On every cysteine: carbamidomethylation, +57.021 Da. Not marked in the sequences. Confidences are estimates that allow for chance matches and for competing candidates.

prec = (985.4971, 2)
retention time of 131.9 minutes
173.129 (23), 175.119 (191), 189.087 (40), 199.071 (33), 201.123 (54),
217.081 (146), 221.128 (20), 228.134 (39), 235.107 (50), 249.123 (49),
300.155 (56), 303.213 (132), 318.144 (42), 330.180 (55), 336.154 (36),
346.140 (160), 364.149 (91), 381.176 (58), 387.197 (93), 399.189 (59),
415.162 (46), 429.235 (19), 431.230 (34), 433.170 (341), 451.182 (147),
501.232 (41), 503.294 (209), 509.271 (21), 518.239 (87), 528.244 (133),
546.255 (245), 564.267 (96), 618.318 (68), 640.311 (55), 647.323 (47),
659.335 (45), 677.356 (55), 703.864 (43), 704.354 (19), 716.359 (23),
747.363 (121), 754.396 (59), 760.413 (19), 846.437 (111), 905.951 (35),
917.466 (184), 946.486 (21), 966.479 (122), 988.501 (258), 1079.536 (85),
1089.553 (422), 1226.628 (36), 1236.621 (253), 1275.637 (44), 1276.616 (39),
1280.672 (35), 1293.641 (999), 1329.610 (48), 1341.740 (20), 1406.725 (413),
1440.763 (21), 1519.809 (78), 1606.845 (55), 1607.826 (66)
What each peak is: 175.119 y(1) | 303.213 y(2) | 503.294 y(4) | 618.318 y(5) | 747.363 y(6) | 846.437 y(7) | 917.466 y(8) | 988.501 y(9) | 1089.553 y(10) | 1236.621 y(11) | 1293.641 y(12) | 647.323 y(12)^2+ | 1406.725 y(13) | 703.864 y(13)^2+ | 1519.809 y(14) | 760.413 y(14)^2+ | 1606.845 y(15) | 217.081 b(2) | 364.149 b(3) | 451.182 b(4) | 564.267 b(5) | 677.356 b(6) | 1275.637 y(12)-H2O | 1276.616 y(12)-NH3 | 199.071 b(2)-H2O | 346.140 b(3)-H2O | 433.170 b(4)-H2O | 546.255 b(5)-H2O | 659.335 b(6)-H2O | 716.359 b(7)-H2O | 189.087 a(2) | 336.154 a(3) | 173.129 SL-CO internal | 201.123 SL internal | 221.128 TF-CO internal | 235.107 FS internal | 249.123 TF internal | 300.155 AVE internal
Peptide: DTFSLLGFTAAVEDAEKR (99%)
Modified residues: none
Elemental formula: C87H136N22O30
Precursor error: +0.2 ppm
Share of listed intensity explained: 80%
Precursor neutral mass: 1968.980 Da
Probably co-isolated: LGDELTLFIPDQRPWAP, charge 2, m/z 984.51; its peaks: 754.396 y(6) | 966.479 y(8) | 1226.628 y(10) | 1440.763 y(12)

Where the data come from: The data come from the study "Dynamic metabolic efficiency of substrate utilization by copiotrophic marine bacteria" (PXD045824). Organisms in this study: Alteromonas macleodii and Ruegeria pomeroyi DSS-3. Conditions of this sample: strain: DSS-3; material: cells; medium: acetate. Enzyme used for proteolysis: trypsin. Instrument | Orbitrap Fusion.